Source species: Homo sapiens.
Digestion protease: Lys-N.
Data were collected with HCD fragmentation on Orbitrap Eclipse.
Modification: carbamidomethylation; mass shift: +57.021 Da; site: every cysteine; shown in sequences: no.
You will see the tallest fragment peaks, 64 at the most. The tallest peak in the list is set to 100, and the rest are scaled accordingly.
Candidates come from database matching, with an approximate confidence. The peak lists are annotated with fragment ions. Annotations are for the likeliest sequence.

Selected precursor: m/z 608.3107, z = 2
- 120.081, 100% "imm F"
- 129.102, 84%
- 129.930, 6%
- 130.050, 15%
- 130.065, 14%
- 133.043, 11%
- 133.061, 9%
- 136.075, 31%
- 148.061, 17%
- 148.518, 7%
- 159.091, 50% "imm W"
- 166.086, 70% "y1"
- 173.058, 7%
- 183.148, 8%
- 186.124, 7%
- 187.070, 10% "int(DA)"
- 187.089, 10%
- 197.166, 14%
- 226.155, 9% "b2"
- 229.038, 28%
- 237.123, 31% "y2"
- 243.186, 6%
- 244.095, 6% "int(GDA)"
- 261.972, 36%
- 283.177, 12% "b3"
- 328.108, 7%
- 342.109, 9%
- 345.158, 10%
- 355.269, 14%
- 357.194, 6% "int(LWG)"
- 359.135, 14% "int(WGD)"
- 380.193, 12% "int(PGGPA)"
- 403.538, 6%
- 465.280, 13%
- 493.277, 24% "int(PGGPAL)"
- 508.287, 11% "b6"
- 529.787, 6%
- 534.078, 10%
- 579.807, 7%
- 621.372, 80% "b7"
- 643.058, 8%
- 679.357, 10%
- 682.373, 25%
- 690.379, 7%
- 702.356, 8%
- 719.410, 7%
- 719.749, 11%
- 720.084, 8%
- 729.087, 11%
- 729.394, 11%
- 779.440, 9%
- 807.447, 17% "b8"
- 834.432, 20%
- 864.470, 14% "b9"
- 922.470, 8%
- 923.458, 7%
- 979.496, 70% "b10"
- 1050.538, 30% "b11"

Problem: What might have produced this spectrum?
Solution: {"KPGGPALWGDAF": 0.99}

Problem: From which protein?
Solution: Protein NipSnap homolog 3A (NIPSNAP3A, Q9UFN0), residues 154 to 165 (shared; other genes: 1).

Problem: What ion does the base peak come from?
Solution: That peak, m/z 120.081, is imm F: the immonium ion of phenylalanine.

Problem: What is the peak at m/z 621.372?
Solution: Assignment for m/z 621.372: b7, i.e. the first 7 residues (KPGGPAL), charge 1+.